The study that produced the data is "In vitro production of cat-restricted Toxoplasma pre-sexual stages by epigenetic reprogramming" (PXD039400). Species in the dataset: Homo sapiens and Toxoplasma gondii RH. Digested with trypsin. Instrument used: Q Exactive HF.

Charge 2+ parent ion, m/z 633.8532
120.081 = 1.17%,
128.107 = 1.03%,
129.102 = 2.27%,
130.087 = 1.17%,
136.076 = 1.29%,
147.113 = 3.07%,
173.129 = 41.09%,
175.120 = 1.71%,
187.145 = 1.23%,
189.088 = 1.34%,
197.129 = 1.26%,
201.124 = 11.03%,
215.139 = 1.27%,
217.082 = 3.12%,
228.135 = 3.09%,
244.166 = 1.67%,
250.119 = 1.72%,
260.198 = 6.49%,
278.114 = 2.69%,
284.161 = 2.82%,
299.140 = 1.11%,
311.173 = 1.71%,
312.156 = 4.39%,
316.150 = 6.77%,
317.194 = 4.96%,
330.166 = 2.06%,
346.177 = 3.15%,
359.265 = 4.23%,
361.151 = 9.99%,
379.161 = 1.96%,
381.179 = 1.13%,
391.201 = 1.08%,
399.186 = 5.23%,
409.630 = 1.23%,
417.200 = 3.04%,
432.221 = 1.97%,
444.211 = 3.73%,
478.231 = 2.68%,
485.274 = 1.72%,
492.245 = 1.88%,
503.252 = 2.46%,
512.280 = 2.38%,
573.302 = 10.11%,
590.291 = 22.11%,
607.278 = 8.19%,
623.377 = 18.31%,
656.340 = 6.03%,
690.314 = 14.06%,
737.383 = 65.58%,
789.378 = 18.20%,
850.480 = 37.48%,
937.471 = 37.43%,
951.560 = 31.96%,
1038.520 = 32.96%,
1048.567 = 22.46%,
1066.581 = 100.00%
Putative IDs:
  SLDTLNYTVIK [very strong]
Calculated monoisotopic mass: 1265.6867 Da
Mass error: +4.0 ppm
Explained intensity: 55%
Bonds covered: 7 of 10
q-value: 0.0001
Taxon: Toxoplasma gondii
Neutral mass: 1265.692 Da
Residues whose order the peaks leave open: S1-L2, L5-N6, Y7-T8
Peak identities:
129.102	y(1)-H2O
130.087	y(1)-NH3
136.076	imm. Y
147.113	y(1)
173.129	a(2)
187.145	internal TL-CO
189.088	internal DT-CO
197.129	internal TL-H2O
201.124	b(2)
215.139	internal TL
217.082	internal DT
228.135	internal LN
250.119	internal NY-CO
260.198	y(2)
278.114	internal NY
312.156	internal LDT-H2O
316.150	b(3)
330.166	internal LDT
359.265	y(3)
361.151	internal NYT-H2O
379.161	internal NYT
391.201	internal LNY
399.186	b(4)-H2O
417.200	b(4)
444.211	internal DTLN
478.231	internal NYTV
492.245	internal TLNY
512.280	b(5)-H2O
623.377	y(5)
789.378	b(7)-H2O
951.560	y(8)
1048.567	y(9)-H2O
1066.581	y(9)